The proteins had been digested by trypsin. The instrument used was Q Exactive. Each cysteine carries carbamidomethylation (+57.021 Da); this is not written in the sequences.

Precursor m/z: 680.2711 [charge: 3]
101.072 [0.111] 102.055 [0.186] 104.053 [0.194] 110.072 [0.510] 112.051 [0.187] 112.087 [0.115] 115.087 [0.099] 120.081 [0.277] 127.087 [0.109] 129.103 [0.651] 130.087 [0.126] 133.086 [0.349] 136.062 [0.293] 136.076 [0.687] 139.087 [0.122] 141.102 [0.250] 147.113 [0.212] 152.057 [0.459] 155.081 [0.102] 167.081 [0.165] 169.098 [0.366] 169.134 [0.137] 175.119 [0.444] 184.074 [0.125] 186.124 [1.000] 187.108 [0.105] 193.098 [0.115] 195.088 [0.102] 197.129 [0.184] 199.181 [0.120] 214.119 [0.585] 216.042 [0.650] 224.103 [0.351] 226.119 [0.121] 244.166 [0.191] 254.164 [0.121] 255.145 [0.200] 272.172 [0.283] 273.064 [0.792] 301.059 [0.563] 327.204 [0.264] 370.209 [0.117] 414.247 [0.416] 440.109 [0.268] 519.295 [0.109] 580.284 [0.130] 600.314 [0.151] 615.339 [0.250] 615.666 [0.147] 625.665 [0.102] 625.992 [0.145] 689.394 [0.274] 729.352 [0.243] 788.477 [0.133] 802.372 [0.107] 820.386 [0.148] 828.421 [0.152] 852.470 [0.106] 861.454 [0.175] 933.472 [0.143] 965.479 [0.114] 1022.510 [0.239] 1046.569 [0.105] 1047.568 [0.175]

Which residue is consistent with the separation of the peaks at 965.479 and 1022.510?
Here the gap is 57.031, a match for glycine (G) with its residue mass of 57.021.

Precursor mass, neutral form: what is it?
A neutral mass of 2037.791 Da follows from (m/z − 1.00728) × 3.

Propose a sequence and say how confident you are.
GY[Phospho]YDDDAHGHVEADAAPR (highly likely)

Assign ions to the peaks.
102.055 is E immonium, 110.072 is H immonium, 112.087 is R-NH3 immonium, 136.076 is Y immonium, 175.119 is y1, 216.042 is Y(ph) immonium, 255.145 is y2-NH3, 272.172 is y2, 273.064 is a2, 301.059 is b2, 414.247 is y4, 580.284 is y11++, 600.314 is y6, 729.352 is y7, 828.421 is y8, 965.479 is y9, 1022.510 is y10